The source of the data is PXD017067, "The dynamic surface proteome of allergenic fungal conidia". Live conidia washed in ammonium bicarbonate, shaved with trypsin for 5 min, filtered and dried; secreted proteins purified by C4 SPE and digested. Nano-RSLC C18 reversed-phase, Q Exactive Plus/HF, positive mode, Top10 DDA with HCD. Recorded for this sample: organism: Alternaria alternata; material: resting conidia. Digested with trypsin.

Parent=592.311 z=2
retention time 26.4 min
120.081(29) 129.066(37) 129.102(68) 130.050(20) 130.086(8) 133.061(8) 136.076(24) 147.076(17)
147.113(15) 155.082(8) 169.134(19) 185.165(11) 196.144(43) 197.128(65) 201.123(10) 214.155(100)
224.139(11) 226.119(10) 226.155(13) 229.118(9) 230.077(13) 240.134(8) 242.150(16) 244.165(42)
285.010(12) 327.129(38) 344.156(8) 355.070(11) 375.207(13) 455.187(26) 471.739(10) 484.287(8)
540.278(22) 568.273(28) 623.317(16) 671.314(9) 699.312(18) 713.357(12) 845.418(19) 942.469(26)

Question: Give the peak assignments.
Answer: 214.155 (a2), 129.102 (y1-H2O), 244.165 (y2), 327.129 (internal PGGD), 568.273 (b6), 942.469 (y9), 455.187 (internal PGGDQ), 540.278 (a6), 845.418 (y8), 242.150 (b2), 147.113 (y1), 226.155 (y2-H2O), 230.077 (internal GGD), 375.207 (y3), 224.139 (b2-H2O), 471.739 (y9 2+), 130.086 (y1-NH3)

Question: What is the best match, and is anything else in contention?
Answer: QIPGGDQIMPK
Assignment confidence: near certain, 99%

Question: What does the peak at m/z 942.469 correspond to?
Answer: That peak, m/z 942.469, is y9: the last 9 residues (PGGDQIMPK), charge 1+.

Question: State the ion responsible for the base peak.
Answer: m/z 214.155 corresponds to a2, i.e. the first 2 residues (QI), charge 1+, minus CO.

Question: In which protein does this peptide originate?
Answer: Uncharacterized protein (AA0117_g9829, A0A4Q4N668, Alternaria alternata), residues 350 to 360; it is shared, with other genes numbering 1.

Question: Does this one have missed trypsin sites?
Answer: Zero missed sites.